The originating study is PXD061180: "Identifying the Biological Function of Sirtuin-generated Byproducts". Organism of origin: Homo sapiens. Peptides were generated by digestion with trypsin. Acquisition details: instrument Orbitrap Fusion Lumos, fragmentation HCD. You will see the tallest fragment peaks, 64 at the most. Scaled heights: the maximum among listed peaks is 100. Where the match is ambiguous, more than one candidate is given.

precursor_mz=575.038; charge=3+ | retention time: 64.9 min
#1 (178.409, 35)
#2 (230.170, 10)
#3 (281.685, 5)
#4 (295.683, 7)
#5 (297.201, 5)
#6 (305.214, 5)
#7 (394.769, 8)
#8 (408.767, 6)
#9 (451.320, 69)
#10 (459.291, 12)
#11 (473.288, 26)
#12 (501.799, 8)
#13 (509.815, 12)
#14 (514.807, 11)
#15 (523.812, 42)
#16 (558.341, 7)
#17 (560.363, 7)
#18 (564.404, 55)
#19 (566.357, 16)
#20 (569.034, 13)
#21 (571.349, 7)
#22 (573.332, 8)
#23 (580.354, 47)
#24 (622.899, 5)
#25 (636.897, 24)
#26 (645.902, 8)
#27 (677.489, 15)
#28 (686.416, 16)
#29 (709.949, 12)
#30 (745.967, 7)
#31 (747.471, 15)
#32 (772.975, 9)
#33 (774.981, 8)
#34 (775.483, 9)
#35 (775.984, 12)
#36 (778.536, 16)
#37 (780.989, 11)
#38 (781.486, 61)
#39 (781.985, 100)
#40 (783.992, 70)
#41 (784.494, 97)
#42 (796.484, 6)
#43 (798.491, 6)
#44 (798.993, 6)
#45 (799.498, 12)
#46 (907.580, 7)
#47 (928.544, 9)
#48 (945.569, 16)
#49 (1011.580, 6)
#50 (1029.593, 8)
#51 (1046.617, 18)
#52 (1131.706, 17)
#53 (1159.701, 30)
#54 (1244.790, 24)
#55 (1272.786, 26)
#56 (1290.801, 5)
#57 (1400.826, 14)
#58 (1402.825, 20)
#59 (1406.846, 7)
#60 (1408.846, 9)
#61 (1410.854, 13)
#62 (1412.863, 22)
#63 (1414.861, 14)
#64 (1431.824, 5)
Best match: (+304.21)-REILETLIK(+304.21), 99%
Elemental formula: C66[13C]14H141N15[15N]4O21; Theoretical neutral mass: 1722.0901 Da; Intensity explained: 44%; Backbone bonds with an ion: 6 of 8; From protein: Glutamine--fructose-6-phosphate aminotransferase [isomerizing] 1 (GFPT1, Q06210); Protein positions: 17-25; Taxon: Homo sapiens; Observed mass: 1722.092 Da; Stretches of unproven order: R1-E2
Interpreted peaks:
295.683,b2^2
305.214,intact tag
408.767,b4^2
451.320,y1
473.288,b5^2
514.807,b6-H2O^2
523.812,b6^2
564.404,y2
569.034,prec-H2O^3
571.349,b7-H2O^2
573.332,b2-NH3
580.354,b7^2
622.899,y8-H2O^2
636.897,b8^2
677.489,y3
686.416,b3-NH3
778.536,y4
799.498,b4-NH3
907.580,y5
928.544,b5-NH3
945.569,b5
1029.593,b6-NH3
1046.617,b6
1131.706,a7
1159.701,b7
1244.790,y8-H2O
1272.786,b8